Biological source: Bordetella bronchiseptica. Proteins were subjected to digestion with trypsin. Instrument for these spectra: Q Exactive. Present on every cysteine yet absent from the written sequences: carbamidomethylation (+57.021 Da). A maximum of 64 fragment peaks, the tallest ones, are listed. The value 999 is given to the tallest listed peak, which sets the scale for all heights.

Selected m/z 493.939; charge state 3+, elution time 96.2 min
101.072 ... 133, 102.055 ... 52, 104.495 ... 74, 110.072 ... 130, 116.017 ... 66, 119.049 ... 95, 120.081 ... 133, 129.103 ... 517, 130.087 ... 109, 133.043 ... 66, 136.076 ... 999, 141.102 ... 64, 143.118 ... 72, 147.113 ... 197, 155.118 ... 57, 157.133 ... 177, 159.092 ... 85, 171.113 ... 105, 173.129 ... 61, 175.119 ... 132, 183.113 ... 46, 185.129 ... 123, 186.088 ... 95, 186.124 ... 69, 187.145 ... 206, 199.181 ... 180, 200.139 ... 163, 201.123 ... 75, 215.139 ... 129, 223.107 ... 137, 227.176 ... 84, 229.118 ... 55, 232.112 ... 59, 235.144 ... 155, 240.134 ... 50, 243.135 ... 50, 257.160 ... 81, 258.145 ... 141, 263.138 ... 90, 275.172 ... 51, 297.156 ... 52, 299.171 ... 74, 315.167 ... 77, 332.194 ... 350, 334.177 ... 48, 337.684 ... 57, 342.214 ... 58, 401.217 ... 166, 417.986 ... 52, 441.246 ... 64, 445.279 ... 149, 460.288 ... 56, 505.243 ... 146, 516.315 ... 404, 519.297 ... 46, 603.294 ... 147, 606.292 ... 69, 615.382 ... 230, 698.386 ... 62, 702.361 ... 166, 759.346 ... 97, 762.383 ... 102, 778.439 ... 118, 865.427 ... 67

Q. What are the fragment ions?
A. 101.072 is Imm-Q, 129.103 is y1-H2O+, 130.087 is y1-NH3+, 133.043 is Imm-C(cam), 136.076 is Imm-Y, 143.118 is VA-CO internal, 147.113 is y1+, 157.133 is AI-CO internal, 171.113 is VA internal, 173.129 is VT-CO internal, 183.113 is VT-H2O internal, 185.129 is AI internal, 186.088 is GQ internal, 186.124 is b2+, 201.123 is VT internal, 235.144 is VY-CO internal, 257.160 is y2-H2O+, 258.145 is y2-NH3+, 263.138 is VY internal, 275.172 is y2+, 299.171 is IGQ internal, 315.167 is y3-NH3+, 332.194 is y3+, 334.177 is YVA internal, 342.214 is b4+, 445.279 is y4+, 516.315 is y5+, 603.294 is b6+, 615.382 is y6+, 702.361 is b7+, 865.427 is b8+

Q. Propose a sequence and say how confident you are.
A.
1. GKGVTCVYVAIGQK (confidence 0.99)

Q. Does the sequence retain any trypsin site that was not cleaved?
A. 1 in total, after K2.

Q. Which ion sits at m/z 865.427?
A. The ion at m/z 865.427 is b8+, corresponding to the first 8 residues (GKGVTCVY), charge 1+.

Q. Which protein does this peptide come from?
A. ATP synthase subunit alpha (atpA, Q7WEM7), residues 188 to 201.